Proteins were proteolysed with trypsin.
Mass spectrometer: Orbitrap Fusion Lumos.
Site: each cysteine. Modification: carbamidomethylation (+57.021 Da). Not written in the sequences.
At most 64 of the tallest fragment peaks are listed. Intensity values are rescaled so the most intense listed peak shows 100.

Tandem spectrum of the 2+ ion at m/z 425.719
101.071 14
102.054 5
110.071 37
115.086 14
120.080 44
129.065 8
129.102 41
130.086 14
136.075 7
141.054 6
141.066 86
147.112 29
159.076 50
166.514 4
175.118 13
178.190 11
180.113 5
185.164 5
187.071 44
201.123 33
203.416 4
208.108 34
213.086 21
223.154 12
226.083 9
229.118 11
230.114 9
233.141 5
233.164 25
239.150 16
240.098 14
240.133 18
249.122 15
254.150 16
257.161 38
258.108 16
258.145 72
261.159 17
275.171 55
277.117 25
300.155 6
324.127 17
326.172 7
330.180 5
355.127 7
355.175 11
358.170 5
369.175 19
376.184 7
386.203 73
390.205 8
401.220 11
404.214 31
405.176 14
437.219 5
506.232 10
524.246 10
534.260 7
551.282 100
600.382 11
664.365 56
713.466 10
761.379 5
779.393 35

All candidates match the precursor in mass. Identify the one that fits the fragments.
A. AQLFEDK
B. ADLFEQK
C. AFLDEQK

Candidate B.

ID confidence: almost certain
Fragment ions: y4 at 551.282; y3-18 at 386.203; y2-17 at 258.145; y5 at 664.365; y2 at 275.171; a2 at 159.076; imm F at 120.080; b2 at 187.071; y1-18 at 129.102; y2-18 at 257.161; y6 at 779.393; internal DL-28 at 201.123; y3 at 404.214; y1 at 147.112; internal FE at 277.117; internal LF-28 at 233.164; internal LF at 261.159; internal EQ at 258.108; internal FE-28 at 249.122; internal EQ-18 at 240.098; imm Q at 101.071; y1-17 at 130.086; internal FEQ at 405.176; internal DL at 229.118; internal EQ-28 at 230.114; y6^2 at 390.205; internal DLF at 376.184; y4-17 at 534.260; b3 at 300.155; imm E at 102.054; y6-18 at 761.379